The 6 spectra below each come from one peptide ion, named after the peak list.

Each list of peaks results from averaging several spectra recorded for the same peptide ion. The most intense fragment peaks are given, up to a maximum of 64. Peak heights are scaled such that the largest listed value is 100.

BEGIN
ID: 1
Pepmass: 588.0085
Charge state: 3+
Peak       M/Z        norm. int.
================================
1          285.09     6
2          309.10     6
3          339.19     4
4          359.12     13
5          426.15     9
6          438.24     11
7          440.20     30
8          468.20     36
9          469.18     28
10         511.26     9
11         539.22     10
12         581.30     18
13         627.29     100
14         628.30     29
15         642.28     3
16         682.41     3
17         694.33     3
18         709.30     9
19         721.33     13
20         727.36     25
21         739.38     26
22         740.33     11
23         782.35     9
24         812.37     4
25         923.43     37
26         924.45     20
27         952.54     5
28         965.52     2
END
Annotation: 627.29: y6+; 952.54: y9+; 739.38: b8+; 923.43: b10+; 539.22: y5-NH3+; 709.30: y7-NH3+; 438.24: b5-H2O+; 721.33: b8-H2O+; 628.30: y6+ iso1; 740.33: b8+ iso1; 924.45: b10+ iso1
Proposed peptides:
#1 LTGLAPADAILVASSILH: fairly confident, 90%
Modified residues: none
Share of listed intensity explained: 56%
Bonds covered: 4 of 17
From protein: Phosphoenolpyruvate carboxylase 1 (PEP1, P04711)

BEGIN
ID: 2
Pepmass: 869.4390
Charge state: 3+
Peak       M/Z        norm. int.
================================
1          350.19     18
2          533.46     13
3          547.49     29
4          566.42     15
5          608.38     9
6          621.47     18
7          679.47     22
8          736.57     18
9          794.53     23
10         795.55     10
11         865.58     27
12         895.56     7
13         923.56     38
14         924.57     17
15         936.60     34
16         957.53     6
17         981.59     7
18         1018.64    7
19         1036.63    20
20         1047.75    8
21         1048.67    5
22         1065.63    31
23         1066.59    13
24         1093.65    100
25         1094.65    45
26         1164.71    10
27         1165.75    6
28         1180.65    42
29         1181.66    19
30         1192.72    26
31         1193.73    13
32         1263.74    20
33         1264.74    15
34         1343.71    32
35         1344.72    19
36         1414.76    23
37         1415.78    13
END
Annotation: 621.47: y5+; 736.57: y6+; 865.58: y7+; 936.60: y8+; 1065.63: y9+; 533.46: y9++; 1180.65: y10+; 1343.71: y11+; 1414.76: y12+; 566.42: b5+; 679.47: b6+; 794.53: b7+; 923.56: b8+; 1036.63: b9+; 1093.65: b10+; 547.49: b10++; 1192.72: b11+; 1263.74: b12+; 1018.64: b9-H2O+; 895.56: a8+; 795.55: b7+ iso1; 924.57: b8+ iso1; 1066.59: y9+ iso1; 1181.66: y10+ iso1; 1193.73: b11+ iso1; 1264.74: b12+ iso1; 1344.72: y11+ iso1; 1415.78: y12+ iso1
Proposed peptides:
#1 PAHLFLDELGVAYDEAEDYVVIK: confident, 99%
Modified residues: none
Share of listed intensity explained: 85%
Bonds covered: 14 of 22
From protein: Thiamine thiazole synthase 1, chloroplastic (THI1-1, Q41738)

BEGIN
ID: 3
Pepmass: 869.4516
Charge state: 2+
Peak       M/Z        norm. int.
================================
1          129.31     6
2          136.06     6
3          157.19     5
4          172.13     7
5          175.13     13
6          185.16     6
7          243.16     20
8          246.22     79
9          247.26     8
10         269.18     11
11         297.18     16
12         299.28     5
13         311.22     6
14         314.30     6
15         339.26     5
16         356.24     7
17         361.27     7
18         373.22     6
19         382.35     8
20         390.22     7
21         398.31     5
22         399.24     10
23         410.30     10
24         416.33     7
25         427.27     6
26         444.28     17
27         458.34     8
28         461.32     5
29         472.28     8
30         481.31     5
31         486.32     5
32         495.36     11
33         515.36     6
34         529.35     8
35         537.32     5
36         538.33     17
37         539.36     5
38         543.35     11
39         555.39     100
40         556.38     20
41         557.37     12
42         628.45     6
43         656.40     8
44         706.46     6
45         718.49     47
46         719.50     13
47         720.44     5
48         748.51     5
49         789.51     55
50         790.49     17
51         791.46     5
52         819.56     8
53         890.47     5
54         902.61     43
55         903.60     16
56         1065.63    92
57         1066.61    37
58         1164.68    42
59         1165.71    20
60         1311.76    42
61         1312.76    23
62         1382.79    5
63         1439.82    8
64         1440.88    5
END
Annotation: 175.13: y1+; 246.22: y2+; 361.27: y3+; 458.34: y4+; 555.39: y5+; 718.49: y6+; 789.51: y7+; 902.61: y8+; 1065.63: y9+; 1164.68: y10+; 1311.76: y11+; 1382.79: y12+; 1439.82: y13+; 185.16: b2+; 299.28: b3+; 356.24: b4+; 427.27: b5+; 537.32: y5-H2O+; 538.33: y5-NH3+; 339.26: b4-NH3+; 410.30: b5-NH3+; 819.56: b8-NH3+; 399.24: a5+; 136.06: imm. Y; 539.36: y5-NH3+ iso1; 719.50: y6+ iso1; 790.49: y7+ iso1; 903.60: y8+ iso1; 1066.61: y9+ iso1; 1312.76: y11+ iso1; 1440.88: y13+ iso1
Proposed peptides:
#1 LANGAFVYLAYPPDAR: confident, 99%
Modified residues: none
Share of listed intensity explained: 72%
Bonds covered: 14 of 15

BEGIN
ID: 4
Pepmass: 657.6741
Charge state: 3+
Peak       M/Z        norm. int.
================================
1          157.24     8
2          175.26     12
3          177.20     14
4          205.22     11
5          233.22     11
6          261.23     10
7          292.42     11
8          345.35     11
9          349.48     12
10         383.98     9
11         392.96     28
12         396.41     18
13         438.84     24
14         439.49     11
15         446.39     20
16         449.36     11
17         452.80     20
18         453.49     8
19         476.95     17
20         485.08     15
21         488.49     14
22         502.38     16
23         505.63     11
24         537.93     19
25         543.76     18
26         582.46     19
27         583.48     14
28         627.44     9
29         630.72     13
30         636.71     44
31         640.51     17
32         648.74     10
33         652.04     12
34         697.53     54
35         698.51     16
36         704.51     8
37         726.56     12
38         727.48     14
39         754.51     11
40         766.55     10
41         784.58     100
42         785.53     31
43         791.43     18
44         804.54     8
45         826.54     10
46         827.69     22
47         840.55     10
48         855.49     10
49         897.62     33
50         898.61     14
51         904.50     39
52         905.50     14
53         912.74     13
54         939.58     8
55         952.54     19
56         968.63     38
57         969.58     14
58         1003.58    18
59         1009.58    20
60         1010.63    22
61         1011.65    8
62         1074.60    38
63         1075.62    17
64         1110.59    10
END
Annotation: 175.26: y1+; 345.35: y3+; 446.39: y4+; 583.48: y5+; 292.42: y5++; 640.51: y6+; 697.53: y7+; 349.48: y7++; 784.58: y8+; 392.96: y8++; 897.62: y9+; 449.36: y9++; 968.63: y10+; 648.74: y13++; 726.56: y14++; 827.69: y16++; 912.74: y18++; 205.22: b2+; 791.43: b7+; 396.41: b7++; 904.50: b8+; 452.80: b8++; 1003.58: b9+; 1074.60: b10+; 537.93: b10++; 157.24: y1-H2O+; 766.55: y8-H2O+; 754.51: b15-H2O++; 804.54: b16-H2O++; 177.20: a2+; 485.08: y10++ or y14+++; 502.38: b9++ or b5-H2O+; 652.04: prec-H2O+++; 698.51: y7+ iso1; 785.53: y8+ iso1; 898.61: y9+ iso1; 905.50: b8+ iso1; 969.58: y10+ iso1; 1075.62: b10+ iso1
Proposed peptides:
#1 M(+15.99)GLSDRDIVALSGGHTLGR: confident, 99%
Modified residues: oxidation on M1
Share of listed intensity explained: 69%
Bonds covered: 16 of 18

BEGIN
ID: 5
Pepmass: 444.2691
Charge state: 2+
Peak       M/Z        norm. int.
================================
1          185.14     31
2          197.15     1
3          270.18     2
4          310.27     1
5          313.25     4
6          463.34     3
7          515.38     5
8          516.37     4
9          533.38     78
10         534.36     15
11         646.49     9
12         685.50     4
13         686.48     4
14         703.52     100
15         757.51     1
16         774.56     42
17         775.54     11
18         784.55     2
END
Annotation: 533.38: y5+; 646.49: y6+; 703.52: y7+; 774.56: y8+; 185.14: b2+; 270.18: y2-H2O+; 515.38: y5-H2O+; 686.48: y7-NH3+; 757.51: y8-NH3+; 534.36: y5+ iso1; 775.54: y8+ iso1
Proposed peptides:
#1 LAGIASSIR: confident, 99%
Modified residues: none
Share of listed intensity explained: 94%
Bonds covered: 4 of 8

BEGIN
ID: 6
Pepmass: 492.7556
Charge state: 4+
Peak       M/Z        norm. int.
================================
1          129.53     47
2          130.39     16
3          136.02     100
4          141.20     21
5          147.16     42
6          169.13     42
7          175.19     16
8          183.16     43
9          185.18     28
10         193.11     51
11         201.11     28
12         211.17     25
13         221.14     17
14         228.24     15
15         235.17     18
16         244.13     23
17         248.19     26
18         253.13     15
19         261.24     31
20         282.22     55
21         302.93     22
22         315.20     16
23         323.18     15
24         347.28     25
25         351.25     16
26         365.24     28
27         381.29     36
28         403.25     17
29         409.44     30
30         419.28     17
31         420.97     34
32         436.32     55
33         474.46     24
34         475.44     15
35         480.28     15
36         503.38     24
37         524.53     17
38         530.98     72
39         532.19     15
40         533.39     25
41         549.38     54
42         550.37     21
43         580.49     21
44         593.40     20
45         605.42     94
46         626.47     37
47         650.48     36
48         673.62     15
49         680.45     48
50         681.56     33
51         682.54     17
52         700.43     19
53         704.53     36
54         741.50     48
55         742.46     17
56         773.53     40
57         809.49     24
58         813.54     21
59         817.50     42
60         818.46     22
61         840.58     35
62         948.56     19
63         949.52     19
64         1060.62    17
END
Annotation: 147.16: y1+; 248.19: y2+; 626.47: y5+; 741.50: y6+; 840.58: y7+; 420.97: y7++; 1060.62: y9+; 530.98: y9++; 580.49: y10++; 228.24: b2+; 365.24: b3+; 183.16: b3++; 436.32: b4+; 549.38: b5+; 680.45: b6+; 809.49: b7+; 211.17: b2-NH3+; 347.28: b3-H2O+; 419.28: b4-NH3+; 948.56: b9-NH3+; 605.42: b11-H2O++; 136.02: imm. Y; 550.37: b5+ iso1; 742.46: y6+ iso1
Proposed peptides:
#1 LNHALMEVGYVDHQITK: confident, 99%
Modified residues: none
Share of listed intensity explained: 47%
Bonds covered: 12 of 16

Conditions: The material is from Zea mays. Fragment ions were generated by HCD. MS2 resolution: low (0.5 m/z tolerance).